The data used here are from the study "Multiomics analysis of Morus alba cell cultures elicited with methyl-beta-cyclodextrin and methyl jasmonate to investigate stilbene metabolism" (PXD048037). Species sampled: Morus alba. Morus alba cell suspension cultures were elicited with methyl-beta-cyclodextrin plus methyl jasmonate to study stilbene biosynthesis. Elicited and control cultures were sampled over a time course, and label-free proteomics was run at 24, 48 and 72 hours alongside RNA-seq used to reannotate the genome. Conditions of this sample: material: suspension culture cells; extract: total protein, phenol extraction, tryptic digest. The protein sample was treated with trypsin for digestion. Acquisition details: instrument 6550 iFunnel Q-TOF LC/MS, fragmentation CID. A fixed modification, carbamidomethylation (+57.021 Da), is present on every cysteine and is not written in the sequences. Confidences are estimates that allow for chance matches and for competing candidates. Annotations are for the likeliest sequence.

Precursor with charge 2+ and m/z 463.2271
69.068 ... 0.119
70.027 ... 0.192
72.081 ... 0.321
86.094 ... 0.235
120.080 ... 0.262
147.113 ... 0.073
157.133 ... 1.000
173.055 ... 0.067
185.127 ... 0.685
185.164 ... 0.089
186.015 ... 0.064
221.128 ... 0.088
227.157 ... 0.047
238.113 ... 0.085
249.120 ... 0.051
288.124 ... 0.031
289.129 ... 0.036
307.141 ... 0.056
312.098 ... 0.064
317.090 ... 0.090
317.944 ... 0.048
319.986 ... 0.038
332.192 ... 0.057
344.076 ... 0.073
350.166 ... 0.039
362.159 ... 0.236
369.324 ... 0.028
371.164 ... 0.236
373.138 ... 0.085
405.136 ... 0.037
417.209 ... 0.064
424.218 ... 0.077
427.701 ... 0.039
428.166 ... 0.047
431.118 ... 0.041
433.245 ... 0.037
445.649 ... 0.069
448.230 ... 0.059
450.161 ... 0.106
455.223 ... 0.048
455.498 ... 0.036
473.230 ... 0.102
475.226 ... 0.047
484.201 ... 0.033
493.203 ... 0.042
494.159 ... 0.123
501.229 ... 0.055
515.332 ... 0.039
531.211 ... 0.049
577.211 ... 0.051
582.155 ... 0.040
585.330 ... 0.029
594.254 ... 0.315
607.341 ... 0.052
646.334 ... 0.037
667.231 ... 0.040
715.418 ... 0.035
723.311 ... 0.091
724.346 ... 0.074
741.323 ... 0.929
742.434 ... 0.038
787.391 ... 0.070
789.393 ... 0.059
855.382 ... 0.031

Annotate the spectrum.
y1 +K	147.113
y2 +C	307.141
y4 +EG	493.203
y5 +T	594.254
y6 +F	741.323
y6 2+	371.164
y7 2+ +I	427.701
b2 +AI	185.127
b3 +F	332.192
b4 +T	433.245
y2-H2O	289.129
y6-H2O	723.311
y6-H2O 2+	362.159
a2	157.133
int FT-CO	221.128
int FT	249.120
imm. L/I	86.094
imm. F	120.080

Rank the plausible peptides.
AIFTEGCK
Certainty: 99%
Competing matches: none found